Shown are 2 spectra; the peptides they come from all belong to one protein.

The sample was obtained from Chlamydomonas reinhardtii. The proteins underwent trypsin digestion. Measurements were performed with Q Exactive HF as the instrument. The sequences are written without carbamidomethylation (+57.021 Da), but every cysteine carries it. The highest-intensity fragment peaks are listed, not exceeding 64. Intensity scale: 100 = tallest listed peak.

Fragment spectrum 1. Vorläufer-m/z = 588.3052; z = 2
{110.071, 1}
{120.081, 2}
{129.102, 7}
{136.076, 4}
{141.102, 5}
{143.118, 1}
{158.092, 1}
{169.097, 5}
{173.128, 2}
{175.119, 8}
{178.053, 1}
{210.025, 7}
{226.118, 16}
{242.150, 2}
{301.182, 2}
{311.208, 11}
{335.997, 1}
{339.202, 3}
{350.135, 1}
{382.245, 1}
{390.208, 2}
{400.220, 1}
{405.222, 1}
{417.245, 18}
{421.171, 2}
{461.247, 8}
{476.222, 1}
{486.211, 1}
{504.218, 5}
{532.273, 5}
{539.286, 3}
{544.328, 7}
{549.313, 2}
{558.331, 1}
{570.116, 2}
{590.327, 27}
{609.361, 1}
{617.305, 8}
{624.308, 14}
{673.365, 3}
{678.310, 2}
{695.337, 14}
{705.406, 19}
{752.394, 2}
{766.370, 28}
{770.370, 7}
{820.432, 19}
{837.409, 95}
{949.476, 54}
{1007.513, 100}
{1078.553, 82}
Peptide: PAGIAAYDLER, probability 99%
Labelled peaks:
Y immonium	136.076
a2	141.102
y1-NH3	158.092
b2	169.097
y1	175.119
b3	226.118
internal-AGI	242.150
a4	311.208
b4	339.202
internal-AYD	350.135
y3-NH3	400.220
y3	417.245
internal-AAYD	421.171
y4	532.273
y5-NH3	678.310
y5	695.337
y6	766.370
y7	837.409
y9	1007.513
y10	1078.553

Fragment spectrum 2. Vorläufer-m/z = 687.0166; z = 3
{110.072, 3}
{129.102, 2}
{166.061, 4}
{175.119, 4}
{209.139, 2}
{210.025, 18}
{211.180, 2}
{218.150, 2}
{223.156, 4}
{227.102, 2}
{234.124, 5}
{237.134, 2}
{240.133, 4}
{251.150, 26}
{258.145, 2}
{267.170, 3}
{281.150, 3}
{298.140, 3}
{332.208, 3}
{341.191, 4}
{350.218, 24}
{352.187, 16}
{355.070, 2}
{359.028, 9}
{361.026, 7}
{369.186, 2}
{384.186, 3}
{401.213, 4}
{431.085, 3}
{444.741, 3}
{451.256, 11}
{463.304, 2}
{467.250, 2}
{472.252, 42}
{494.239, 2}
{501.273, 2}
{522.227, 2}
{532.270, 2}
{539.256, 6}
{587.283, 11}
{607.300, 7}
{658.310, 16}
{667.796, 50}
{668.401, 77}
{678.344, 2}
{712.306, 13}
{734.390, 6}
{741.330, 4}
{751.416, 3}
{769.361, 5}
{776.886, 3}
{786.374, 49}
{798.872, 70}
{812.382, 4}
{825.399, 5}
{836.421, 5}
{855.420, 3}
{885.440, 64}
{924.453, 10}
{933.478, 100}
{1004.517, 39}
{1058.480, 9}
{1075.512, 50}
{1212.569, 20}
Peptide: LHVLPEASHW[+3.9949]VQADAPER, probability 90%
Labelled peaks:
H immonium	110.072
y1	175.119
internal-HV-CO	209.139
a2	223.156
internal-PE	227.102
internal-HV	237.134
b2	251.150
internal-PEA	298.140
b3-H2O	332.208
b3	350.218
y3-NH3	384.186
y3	401.213
b4	463.304
y4	472.252
internal-PEASH	522.227
y5	587.283
y6	658.310
internal-PEASHW[+3.9949]	712.306
y13-H2O 2+	741.330
y7-NH3	769.361
y7	786.374
y14 2+	798.872
y15 2+	855.420
y8	885.440
y9-NH3	1058.480
y9	1075.512
y10	1212.569

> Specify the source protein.
AB hydrolase-1 domain-containing protein (CHLRE_12g540550v5, A0A2K3D6X9).

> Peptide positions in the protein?
PAGIAAYDLER (146-156), LHVLPEASHWVQADAPER (348-365).

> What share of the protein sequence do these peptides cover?
That is 29 of 490 residues, so 6%.